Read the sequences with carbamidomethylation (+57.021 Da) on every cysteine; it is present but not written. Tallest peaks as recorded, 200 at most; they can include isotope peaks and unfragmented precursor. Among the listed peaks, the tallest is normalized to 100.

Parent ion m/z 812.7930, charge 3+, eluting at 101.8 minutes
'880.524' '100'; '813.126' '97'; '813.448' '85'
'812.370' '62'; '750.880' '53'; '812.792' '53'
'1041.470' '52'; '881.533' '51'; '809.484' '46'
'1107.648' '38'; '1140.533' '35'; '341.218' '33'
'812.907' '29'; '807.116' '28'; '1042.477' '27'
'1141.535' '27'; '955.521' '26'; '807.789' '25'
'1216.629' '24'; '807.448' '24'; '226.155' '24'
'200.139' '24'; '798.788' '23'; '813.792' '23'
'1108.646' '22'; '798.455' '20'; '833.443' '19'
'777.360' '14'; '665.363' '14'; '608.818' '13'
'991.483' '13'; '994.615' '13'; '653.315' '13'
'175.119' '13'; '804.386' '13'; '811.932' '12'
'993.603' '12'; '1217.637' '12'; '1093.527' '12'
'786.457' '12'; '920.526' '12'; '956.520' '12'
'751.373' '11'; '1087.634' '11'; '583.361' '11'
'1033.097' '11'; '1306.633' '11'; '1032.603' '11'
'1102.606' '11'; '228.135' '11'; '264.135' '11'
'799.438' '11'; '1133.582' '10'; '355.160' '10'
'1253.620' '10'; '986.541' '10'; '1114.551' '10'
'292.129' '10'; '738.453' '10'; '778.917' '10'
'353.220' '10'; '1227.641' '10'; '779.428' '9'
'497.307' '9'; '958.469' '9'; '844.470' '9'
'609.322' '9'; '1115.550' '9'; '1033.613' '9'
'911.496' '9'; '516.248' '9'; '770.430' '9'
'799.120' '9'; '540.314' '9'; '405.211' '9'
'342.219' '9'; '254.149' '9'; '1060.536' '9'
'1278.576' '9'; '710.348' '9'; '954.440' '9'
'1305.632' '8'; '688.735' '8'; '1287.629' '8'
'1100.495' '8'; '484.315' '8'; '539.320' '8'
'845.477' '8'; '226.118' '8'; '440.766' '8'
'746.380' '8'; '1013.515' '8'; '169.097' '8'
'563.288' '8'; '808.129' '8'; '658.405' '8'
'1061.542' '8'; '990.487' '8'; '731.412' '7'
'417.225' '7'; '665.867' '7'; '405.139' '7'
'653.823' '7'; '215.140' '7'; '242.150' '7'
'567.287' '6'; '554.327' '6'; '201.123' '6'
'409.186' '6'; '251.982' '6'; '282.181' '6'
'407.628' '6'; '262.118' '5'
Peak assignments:
mz,ion
341.218,y3
539.320,y5
738.453,y7
809.484,y8
880.524,y9
440.766,y9++
993.603,y10
497.307,y10++
1107.648,y11
554.327,y11++
1032.603,y19++
688.735,y19+++
955.521,b8
1102.606,b9
1216.629,b10
608.818,b10++
665.363,b11++
778.917,b13++
226.155,y2-H2O
226.118,b2-H2O
355.160,b3-H2O
807.116,precursor-NH3+++
812.792,precursor+++
409.186,int(FFN)
583.361,int(PKPIF)
342.219,y3 isotope
609.322,b10++ isotope
665.867,b11++ isotope
807.448,precursor-NH3+++ isotope
807.789,precursor-NH3+++ 2nd isotope
808.129,precursor-NH3+++ 3rd isotope
813.126,precursor+++ isotope
881.533,y9 isotope
956.520,b8 isotope
994.615,y10 isotope
1033.097,y19++ isotope
1108.646,y11 isotope
1217.637,b10 isotope
Possible peptides:
1. [+43.0058]-LSEPKPIFFNLNIAAAKPTPPK (99%)
Modifications: carbamylation on the N-terminus; Calculated mass: 2435.3577 Da; Share of listed intensity explained: 44%; Cleavages seen: 11 of 21

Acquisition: The sample material stems from Homo sapiens. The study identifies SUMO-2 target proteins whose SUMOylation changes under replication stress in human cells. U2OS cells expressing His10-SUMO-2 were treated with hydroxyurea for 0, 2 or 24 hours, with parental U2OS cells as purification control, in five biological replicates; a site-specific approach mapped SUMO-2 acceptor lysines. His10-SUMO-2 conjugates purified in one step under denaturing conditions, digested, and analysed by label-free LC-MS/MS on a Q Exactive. Conditions of this sample: strain: U2OS; treatment: hydroxyurea; time: 2 h; extract: His10-SUMO-2 conjugate purification (denaturing). Cleavage enzyme: trypsin. Fragmentation = HCD.